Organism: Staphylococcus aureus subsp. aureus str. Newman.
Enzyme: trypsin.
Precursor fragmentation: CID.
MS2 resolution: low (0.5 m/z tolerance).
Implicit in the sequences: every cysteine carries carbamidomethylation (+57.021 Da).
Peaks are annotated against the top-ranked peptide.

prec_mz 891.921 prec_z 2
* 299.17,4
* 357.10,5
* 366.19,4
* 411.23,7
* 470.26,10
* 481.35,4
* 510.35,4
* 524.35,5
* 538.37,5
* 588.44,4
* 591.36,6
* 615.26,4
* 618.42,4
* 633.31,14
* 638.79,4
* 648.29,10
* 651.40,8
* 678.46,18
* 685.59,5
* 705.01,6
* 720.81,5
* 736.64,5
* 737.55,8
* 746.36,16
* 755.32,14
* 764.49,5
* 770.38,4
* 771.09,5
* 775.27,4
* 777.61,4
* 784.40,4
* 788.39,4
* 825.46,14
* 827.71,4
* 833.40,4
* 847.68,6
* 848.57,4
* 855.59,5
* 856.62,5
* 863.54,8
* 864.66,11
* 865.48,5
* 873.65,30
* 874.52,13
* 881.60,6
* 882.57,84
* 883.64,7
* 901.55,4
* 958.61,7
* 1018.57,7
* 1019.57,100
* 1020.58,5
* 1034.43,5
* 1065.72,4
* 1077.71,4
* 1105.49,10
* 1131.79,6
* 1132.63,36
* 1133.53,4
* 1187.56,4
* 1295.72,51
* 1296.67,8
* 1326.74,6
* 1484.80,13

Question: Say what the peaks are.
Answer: 299.17 y2 +NR[Label:13C(6)15N(4)] | 591.36 y4 +YE | 678.46 y5 +S | 825.46 y6 +F | 882.57 y7 +G | 1019.57 y8 +H | 510.35 y8(2+) | 1132.63 y9 +I | 1295.72 y10 +Y | 648.29 y10(2+) | 705.01 y11(2+) +I | 755.32 y12(2+) +T | 651.40 b6 | 764.49 b7 +I | 901.55 b8 +H | 958.61 b9 +G | 1105.49 b10 +F | 1484.80 b13 +SYE | 411.23 y3-17 | 470.26 b5-18 | 633.31 b6-18 | 1077.71 a10 | 746.36 b7-18 or y12-18(2+) | 883.64 y7 iso1 | 1020.58 y8 iso1 | 1133.53 y9 iso1 | 1296.67 y10 iso1

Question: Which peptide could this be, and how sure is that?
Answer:
1. SGETIYIHGFSYENR[Label:13C(6)15N(4)], probability 99%

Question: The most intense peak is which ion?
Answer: The peak at m/z 1019.57 is the ion y8, which here means the last 8 residues (HGFSYENR), charge 1+.

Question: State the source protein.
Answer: Uncharacterized protein (NWMN_1736, A0A0H3K974), residues 125 to 139.